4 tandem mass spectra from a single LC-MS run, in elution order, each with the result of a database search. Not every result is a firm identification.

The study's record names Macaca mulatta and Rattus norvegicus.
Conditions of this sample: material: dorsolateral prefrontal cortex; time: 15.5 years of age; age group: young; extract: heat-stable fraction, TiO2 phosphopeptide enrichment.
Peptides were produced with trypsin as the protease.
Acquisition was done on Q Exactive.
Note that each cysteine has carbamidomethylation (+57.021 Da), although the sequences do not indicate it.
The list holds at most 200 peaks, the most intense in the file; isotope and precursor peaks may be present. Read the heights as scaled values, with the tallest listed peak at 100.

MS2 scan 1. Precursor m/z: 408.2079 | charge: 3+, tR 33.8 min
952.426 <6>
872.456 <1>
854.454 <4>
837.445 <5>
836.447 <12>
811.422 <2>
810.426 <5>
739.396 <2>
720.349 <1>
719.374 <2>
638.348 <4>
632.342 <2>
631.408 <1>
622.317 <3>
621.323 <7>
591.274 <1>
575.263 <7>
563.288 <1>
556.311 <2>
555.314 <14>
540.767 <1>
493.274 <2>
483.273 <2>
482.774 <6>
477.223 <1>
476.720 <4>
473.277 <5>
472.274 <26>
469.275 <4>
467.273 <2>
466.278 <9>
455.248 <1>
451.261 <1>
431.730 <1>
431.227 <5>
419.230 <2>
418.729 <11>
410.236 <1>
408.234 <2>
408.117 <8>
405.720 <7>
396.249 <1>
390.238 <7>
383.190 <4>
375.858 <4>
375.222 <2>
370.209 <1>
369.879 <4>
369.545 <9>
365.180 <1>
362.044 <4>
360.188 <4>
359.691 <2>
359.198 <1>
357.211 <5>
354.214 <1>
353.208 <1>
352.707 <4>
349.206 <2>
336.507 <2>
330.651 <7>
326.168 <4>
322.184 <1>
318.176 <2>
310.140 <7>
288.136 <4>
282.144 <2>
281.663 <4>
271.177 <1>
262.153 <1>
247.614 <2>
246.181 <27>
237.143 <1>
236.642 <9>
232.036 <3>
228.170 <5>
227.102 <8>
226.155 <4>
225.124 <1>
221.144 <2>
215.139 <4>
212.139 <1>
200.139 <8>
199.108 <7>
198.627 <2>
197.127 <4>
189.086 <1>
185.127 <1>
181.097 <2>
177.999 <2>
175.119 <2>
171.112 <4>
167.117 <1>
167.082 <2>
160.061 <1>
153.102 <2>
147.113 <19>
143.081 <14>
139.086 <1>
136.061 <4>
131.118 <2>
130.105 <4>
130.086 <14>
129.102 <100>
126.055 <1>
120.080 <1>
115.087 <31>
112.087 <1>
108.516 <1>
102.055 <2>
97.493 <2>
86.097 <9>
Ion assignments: immonium E (102.06), a_2 (115.09), y_1-H2O (129.10), y_1-NH3 (130.09), y_1-H2O iso1 (130.11), b_2 (143.08), y_1 (147.11), y_2-H2O (228.17), y_4++ (236.64), y_4++ iso1 (237.14), y_2 (246.18), b_3 (271.18), int PEV (326.17), y_3-H2O (357.21), y_3 (375.22), int T[+79.9663]PE (408.12), b_5-H2O (451.26), y_4-NH3 (455.25), b_5 (469.28), y_4 (472.27), y_4 iso1 (473.28), y_8++ (476.72), y_8++ iso1 (477.22), y_9++ (540.77), y_5-H3PO4 (555.31), y_8-H3PO4 (854.45), y_8 (952.43)
Suggested sequence: AAKPTTT[+79.9663]PEVK
Assignment confidence: probable, 85%
Runners-up: AAKPTT[+79.9663]TPEVK (unlikely, 10%)
Precursor error: +1.0 ppm

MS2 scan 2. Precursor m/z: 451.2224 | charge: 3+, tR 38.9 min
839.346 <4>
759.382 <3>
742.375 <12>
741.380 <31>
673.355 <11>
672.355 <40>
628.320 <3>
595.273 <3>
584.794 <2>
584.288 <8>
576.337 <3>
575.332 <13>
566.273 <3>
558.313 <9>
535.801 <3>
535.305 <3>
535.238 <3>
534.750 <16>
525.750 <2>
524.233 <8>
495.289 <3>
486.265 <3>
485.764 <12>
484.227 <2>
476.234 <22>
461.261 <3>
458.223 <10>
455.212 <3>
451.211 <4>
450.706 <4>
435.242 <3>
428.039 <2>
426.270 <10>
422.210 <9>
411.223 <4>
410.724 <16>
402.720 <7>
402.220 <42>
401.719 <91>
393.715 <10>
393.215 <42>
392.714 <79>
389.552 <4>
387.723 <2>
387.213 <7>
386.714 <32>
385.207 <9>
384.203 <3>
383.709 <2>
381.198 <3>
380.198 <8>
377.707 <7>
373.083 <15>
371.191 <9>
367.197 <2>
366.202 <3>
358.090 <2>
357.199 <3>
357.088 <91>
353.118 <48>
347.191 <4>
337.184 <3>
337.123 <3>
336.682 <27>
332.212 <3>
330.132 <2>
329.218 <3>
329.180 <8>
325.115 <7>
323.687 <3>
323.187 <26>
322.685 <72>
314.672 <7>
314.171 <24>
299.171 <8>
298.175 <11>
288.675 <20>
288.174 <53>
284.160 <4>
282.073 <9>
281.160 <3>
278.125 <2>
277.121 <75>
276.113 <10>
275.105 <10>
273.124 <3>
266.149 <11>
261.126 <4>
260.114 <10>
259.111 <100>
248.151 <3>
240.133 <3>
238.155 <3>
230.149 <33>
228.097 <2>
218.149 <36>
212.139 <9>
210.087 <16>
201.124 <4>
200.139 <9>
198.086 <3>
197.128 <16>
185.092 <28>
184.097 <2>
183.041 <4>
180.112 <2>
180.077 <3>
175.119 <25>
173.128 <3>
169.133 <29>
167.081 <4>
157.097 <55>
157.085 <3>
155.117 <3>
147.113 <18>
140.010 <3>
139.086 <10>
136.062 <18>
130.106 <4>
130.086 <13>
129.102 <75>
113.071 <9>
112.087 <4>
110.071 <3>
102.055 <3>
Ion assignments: immonium E (102.06), y_1-H2O (129.10), y_1-NH3 (130.09), y_1-H2O iso1 (130.11), y_1 (147.11), a_2 (157.10), b_2-H2O (167.08), b_2 (185.09), y_2-H2O (200.14), y_2-NH3 (201.12), y_2 (218.15), b_5-H2O++ (248.15), b_3-H2O (266.15), b_3 (284.16), int PVT (298.18), y_3-H2O (329.18), int VTK (329.22), y_6++ (336.68), y_6++ iso1 (337.18), y_3 (347.19), b_4-H2O (367.20), y_7-H3PO4++ (371.19), b_4 (385.21), y_11+++ (422.21), int PVTK (426.27), y_8-H3PO4++ (435.24), int PVEE (455.21), y_4-H2O (458.22), y_4 (476.23), y_8++ (484.23), y_9-H3PO4++ (485.76), y_9-H3PO4++ iso1 (486.27), b_5-H2O (495.29), y_9-H2O++ (525.75), y_9++ (534.75), y_10++ (584.29), y_10++ iso1 (584.79), y_6 (672.36), y_6 iso1 (673.36), y_7-H3PO4 (741.38), y_7 (839.35)
Suggested sequence: SPVTKS[+79.9663]PVEEAK
Assignment confidence: confident, 99%
Precursor error: +1.6 ppm

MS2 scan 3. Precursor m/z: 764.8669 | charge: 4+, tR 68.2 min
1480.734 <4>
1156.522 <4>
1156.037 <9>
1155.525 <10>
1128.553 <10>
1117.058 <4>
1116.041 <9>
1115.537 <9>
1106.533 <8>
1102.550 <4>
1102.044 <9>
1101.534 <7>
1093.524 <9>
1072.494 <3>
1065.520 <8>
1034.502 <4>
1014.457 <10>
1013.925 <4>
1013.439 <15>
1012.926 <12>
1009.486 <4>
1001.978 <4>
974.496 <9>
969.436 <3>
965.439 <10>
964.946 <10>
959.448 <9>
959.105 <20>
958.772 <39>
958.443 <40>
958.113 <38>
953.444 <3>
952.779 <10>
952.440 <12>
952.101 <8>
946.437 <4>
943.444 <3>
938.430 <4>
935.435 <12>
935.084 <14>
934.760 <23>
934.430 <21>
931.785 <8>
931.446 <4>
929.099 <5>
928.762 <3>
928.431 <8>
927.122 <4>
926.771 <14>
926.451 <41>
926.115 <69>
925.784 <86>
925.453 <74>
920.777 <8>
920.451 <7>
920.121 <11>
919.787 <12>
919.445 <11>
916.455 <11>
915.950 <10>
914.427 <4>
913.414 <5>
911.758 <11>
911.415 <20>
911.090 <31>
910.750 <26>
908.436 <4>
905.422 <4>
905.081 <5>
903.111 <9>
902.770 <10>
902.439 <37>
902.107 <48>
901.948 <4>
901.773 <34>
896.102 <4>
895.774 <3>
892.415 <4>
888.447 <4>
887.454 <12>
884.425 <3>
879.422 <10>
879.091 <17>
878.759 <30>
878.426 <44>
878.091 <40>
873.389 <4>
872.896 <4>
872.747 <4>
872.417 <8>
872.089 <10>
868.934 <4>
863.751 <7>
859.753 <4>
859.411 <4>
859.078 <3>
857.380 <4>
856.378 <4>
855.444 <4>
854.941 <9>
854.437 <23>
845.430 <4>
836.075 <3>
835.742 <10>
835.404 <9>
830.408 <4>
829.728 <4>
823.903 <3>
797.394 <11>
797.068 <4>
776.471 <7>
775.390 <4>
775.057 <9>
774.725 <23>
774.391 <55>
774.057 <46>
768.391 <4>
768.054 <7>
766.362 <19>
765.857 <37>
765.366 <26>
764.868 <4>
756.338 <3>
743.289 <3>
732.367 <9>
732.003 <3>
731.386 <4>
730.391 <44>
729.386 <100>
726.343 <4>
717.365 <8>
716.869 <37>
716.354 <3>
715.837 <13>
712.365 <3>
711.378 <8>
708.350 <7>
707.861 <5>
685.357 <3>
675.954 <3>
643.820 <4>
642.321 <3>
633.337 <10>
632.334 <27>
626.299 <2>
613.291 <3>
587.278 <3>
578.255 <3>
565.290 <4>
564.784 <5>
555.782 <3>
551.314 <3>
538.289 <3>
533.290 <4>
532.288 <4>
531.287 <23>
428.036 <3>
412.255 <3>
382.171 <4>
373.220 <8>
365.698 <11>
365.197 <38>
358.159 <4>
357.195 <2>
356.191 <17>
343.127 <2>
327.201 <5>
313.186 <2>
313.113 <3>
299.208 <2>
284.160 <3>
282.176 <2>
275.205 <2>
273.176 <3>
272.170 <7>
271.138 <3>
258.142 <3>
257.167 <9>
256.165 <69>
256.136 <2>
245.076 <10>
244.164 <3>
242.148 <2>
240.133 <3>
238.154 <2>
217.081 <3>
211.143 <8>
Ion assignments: b_3-H2O (238.15), b_3 (256.17), b_3 iso1 (257.17), int AAGA (271.14), a_4 (299.21), int LAAG (313.19), b_4 (327.20), y_3-NH3 (356.19), y_3-NH3 iso1 (357.20), y_7++ (365.20), y_7++ iso1 (365.70), y_3 (373.22), y_5 (531.29), y_5 iso1 (532.29), y_12-H2O++ (555.78), y_12++ (564.78), y_12++ iso1 (565.29), int PRTEE (613.29), b_13-H3PO4++ (626.30), y_6 (632.33), y_6 iso1 (633.34), y_7-H2O (711.38), y_7-NH3 (712.37), y_7 (729.39), y_7 iso1 (730.39), precursor++++ (764.87), y_23+++ (774.06), y_23+++ iso1 (774.39), y_23+++ iso2 (774.73), y_23+++ iso3 (775.06), y_24+++ (829.73), y_18-H2O++ (845.43), y_18++ (854.44), y_18++ iso1 (854.94), y_18++ iso2 (855.44), y_9 (887.45), y_27+++ (910.75), y_27+++ iso1 (911.09), b_19-H3PO4++ (915.95), b_19-H3PO4++ iso1 (916.46), y_28+++ (934.43), y_28+++ iso1 (934.76), y_29+++ (958.11), y_29+++ iso1 (958.44), y_29+++ iso2 (958.77), y_29+++ iso3 (959.11), b_19++ (964.95), b_19++ iso1 (965.44), b_24-H3PO4++ (1115.54), b_24-H3PO4++ iso1 (1116.04), y_12 (1128.55), b_24-H2O++ (1155.53), b_24-H2O++ iso1 (1156.04), y_16 (1480.73)
Suggested sequence: ALAAGADS[+79.9663]PRTEEARPSPAPGSGTPTGTPTR
Assignment confidence: likely, 75%
Runners-up: ALAAGADSPRT[+79.9663]EEARPSPAPGSGTPTGTPTR (unlikely, 5%); ALAAGADSPRTEEARPS[+79.9663]PAPGSGTPTGTPTR (unlikely, 5%)

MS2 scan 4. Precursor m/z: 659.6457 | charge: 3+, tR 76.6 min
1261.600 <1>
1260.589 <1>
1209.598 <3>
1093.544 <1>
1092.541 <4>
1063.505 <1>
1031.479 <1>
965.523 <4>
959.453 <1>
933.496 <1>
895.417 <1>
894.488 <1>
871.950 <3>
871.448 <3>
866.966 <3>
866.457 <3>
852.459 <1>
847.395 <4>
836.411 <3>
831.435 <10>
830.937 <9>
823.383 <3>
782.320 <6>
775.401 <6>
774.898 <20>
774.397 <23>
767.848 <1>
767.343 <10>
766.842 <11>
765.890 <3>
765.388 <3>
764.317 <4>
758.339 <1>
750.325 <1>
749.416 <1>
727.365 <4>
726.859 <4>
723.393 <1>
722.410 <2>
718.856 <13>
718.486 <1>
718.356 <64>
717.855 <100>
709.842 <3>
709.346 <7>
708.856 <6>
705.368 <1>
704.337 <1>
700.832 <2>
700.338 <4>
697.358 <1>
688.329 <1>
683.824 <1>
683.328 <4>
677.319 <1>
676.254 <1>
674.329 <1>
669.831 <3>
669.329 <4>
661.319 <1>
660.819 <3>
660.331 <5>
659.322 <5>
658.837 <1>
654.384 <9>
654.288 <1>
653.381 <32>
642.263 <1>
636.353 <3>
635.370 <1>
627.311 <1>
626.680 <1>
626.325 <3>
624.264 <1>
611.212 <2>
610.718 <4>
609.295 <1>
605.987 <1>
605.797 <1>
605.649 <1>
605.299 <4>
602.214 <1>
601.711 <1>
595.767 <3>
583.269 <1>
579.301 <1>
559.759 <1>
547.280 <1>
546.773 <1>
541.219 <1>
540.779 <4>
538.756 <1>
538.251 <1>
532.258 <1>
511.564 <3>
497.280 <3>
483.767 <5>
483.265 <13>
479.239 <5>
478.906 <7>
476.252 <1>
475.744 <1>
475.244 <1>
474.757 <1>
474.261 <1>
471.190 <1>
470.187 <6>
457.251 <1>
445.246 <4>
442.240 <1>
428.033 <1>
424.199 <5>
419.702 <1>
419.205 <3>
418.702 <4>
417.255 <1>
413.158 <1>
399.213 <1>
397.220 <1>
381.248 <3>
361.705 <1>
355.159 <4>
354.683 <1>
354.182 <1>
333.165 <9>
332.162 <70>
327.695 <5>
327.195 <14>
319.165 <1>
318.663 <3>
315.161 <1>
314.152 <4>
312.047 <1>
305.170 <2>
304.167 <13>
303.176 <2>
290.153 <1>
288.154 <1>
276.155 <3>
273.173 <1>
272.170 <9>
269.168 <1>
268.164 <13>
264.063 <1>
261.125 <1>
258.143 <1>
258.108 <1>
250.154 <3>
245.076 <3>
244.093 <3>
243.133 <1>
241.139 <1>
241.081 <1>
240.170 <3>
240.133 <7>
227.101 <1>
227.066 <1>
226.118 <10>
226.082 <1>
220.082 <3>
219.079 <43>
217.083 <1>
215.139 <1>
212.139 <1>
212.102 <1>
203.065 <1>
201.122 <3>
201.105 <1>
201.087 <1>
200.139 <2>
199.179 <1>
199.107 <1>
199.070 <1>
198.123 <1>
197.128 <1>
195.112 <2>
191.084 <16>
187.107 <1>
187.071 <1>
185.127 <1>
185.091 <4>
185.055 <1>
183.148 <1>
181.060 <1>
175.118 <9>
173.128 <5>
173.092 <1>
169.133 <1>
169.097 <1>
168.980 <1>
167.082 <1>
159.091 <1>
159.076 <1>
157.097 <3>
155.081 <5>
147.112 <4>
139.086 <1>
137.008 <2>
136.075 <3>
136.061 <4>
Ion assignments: b_2-CH4SO (155.08), int DA-CO (159.08), int AT (173.09), y_1 (175.12), int AL (185.13), int DA (187.07), a_2 (191.08), int PP (195.11), int PQ-CO (198.12), int ED-CO (217.08), b_2 (219.08), b_2 iso1 (220.08), int PQ (226.12), int ED-H2O (227.07), int ED (245.08), int QE (258.11), b_3-CH4SO (268.16), b_3-CH4SO iso1 (269.17), y_2 (303.18), a_3 (304.17), a_3 iso1 (305.17), b_3-H2O (314.15), y_5++ (327.20), y_5++ iso1 (327.70), b_3 (332.16), b_3 iso1 (333.17), int PQE (355.16), y_6-H3PO4++ (361.71), b_4-CH4SO (381.25), y_7-H3PO4++ (397.22), b_4 (445.25), int PQED (470.19), int PQED iso1 (471.19), y_9-H3PO4++ (483.27), y_9-H3PO4++ iso1 (483.77), y_9++ (532.26), y_10-H3PO4++ (540.78), int PQEDA (541.22), y_11-H3PO4++ (605.30), y_11-H3PO4++ iso1 (605.80), y_5-NH3 (636.35), y_5 (653.38), y_11++ (654.29), y_5 iso1 (654.38), y_12-H3PO4++ (669.33), y_12-H3PO4++ iso1 (669.83), y_13-H3PO4++ (717.86), y_13-H3PO4++ iso1 (718.36), y_13-H3PO4++ iso2 (718.86), y_13++ (766.84), y_13++ iso1 (767.34), y_13++ iso2 (767.85), y_14-H3PO4++ (774.40), y_14-H3PO4++ iso1 (774.90), y_14-H3PO4++ iso2 (775.40), y_14++ (823.38), y_15-H3PO4++ (830.94), y_15-H3PO4++ iso1 (831.44), y_16-H3PO4++ (866.46), y_8-H3PO4 (894.49), y_9-H3PO4 (965.52), y_9 (1063.51), b_11-CH4SO (1093.54), y_11-H3PO4 (1209.60)
Suggested sequence: M[+15.9949]ALLPQEDATAS[+79.9663]PPRQR
Assignment confidence: probable, 90%
Runners-up: M[+15.9949]ALLPQEDAT[+79.9663]ASPPRQR (unlikely, 5%)
Precursor error: -1.7 ppm